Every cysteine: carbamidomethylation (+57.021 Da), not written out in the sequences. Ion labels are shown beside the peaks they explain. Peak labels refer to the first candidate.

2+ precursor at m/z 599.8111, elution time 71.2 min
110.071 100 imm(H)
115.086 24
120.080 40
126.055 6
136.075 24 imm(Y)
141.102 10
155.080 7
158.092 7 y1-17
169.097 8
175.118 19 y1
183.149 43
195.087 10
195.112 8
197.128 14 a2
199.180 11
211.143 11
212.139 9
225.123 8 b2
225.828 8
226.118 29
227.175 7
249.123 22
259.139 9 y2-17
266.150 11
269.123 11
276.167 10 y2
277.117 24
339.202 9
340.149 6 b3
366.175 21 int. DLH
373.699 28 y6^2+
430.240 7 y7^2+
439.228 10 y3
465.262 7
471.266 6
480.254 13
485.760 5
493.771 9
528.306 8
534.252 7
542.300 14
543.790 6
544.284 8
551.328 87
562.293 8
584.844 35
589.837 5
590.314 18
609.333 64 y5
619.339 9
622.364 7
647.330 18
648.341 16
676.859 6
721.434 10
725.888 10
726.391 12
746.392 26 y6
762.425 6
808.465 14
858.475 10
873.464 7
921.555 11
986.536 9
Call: (-18.01)-ELDLHGLYTR
Confidence in the match: favoured
Competing matches: -

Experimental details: The sample derives from Homo sapiens. For digestion, trypsin was used. Fragmentation by HCD; spectra measured on Q Exactive.